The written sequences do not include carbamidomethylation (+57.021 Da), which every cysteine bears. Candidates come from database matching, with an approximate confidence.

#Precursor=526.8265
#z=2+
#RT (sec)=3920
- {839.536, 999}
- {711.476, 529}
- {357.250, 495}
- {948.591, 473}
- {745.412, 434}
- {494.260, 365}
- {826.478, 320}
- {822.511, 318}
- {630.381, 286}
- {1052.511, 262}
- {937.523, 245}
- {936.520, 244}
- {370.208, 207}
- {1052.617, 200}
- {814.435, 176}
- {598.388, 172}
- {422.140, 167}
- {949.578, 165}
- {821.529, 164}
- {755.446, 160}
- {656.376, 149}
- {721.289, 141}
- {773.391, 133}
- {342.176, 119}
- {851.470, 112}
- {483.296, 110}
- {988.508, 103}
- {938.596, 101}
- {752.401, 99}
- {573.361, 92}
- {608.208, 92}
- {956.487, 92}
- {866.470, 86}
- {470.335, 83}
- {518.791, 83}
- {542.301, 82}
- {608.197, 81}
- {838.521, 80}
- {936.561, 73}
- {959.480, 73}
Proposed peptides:
  NVQLQIPLK	0.99
Monoisotopic mass: 1051.6390 Da; Precursor mass error: -0.5 ppm; Bond coverage: 6 of 8; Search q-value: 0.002; Residues the ladder does not order: P7-K9
Interpreted peaks: 342.176 (b3) | 357.250 (y3) | 370.208 (int QLQ) | 470.335 (y4) | 483.296 (int QLQI) | 598.388 (y5) | 711.476 (y6) | 822.511 (y7-17) | 839.536 (y7) | 938.596 (y8)

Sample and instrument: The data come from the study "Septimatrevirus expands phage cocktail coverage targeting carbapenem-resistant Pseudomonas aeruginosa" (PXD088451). Proteolytic enzyme: trypsin. For these measurements the instrument was timsTOF HT.